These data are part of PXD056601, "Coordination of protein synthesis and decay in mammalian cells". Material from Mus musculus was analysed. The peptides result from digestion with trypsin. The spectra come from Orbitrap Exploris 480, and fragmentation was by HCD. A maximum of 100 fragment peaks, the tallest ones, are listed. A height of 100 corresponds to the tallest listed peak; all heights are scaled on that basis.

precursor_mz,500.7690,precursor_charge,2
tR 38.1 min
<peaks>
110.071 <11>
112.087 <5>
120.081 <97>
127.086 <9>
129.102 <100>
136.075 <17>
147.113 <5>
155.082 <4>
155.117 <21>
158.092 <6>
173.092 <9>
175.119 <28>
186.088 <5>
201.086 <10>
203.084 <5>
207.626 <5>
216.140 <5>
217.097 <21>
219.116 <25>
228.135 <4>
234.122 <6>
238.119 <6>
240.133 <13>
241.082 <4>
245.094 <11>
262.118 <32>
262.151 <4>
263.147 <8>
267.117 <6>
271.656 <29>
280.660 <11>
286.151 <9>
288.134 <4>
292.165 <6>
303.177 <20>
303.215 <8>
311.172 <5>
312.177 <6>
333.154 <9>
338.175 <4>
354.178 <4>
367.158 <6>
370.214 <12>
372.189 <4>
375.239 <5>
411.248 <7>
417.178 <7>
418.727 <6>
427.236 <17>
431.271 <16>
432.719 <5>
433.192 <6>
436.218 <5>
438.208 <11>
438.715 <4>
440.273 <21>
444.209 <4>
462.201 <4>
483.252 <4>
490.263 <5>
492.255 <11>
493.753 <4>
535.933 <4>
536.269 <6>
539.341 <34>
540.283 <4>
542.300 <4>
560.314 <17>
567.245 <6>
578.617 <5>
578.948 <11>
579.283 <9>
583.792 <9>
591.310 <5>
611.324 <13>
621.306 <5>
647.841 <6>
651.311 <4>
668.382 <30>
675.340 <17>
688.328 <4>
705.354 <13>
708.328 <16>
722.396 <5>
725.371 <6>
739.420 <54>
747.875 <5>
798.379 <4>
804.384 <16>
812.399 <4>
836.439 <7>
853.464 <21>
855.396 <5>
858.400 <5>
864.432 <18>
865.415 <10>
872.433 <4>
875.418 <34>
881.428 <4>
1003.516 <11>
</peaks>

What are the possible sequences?
FNAEVHRK, confident, 99%

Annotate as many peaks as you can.
Imm-H (110.071), Imm-R-NH3 (112.087), Imm-F (120.081), y1-H2O (129.102), y1 (147.113), a2 (234.122), b2-NH3 (245.094), b2 (262.118), y2 (303.215), b3 (333.154), y6++ (370.214), y7++ (427.236), y3 (440.273), b4 (462.201), prec-NH3++ (492.255), y4 (539.341), y5 (668.382), y6-NH3 (722.396), y6 (739.420), y7-NH3 (836.439), y7 (853.464)

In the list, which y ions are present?
y1, y2, y3, y4, y5, y6 and y7.

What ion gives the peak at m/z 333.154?
The annotation at m/z 333.154 is b3, which stands for the first 3 residues (FNA), charge 1+.

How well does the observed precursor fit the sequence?
The mass error is -1.6 ppm, as the calculated m/z is 500.7698.